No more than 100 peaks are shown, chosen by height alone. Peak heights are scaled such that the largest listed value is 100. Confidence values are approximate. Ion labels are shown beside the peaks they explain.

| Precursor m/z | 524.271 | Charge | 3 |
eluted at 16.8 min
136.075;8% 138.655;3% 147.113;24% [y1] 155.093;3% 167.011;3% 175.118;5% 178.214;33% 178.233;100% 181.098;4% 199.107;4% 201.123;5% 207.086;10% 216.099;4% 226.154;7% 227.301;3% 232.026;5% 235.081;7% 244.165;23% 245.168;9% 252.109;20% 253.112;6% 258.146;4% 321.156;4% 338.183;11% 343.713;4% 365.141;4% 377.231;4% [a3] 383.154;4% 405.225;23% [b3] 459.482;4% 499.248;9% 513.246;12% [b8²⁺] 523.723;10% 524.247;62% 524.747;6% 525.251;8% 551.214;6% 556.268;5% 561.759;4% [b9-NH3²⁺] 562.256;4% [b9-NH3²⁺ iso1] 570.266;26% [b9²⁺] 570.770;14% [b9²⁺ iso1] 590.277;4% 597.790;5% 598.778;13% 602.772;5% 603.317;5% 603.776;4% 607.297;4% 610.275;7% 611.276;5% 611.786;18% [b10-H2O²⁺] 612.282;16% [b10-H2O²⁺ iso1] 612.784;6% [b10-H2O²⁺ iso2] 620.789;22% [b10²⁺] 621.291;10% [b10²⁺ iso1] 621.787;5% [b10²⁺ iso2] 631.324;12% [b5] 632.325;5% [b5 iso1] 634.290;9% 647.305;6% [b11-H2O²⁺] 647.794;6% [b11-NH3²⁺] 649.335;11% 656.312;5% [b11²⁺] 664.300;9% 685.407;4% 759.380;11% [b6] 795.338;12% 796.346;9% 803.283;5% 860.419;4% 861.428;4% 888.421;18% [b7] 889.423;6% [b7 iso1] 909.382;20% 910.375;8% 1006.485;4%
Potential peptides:
1) RTFPEQEHNTAIK (prob. 99%)
Modifications: none
Formula: C68H107N21O22
Theoretical neutral mass: 1569.7900 Da
Intensity explained: 32%
Order taken from the database: R1-F3, P4-E5

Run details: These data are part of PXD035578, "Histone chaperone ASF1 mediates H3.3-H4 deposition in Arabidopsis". This sample is of Arabidopsis thaliana origin. Conditions of this sample: strain: Col-0; method: IP-MS, 140 min gradient, Orbitrap. Digestion was done with trypsin. Peptides were fragmented with HCD.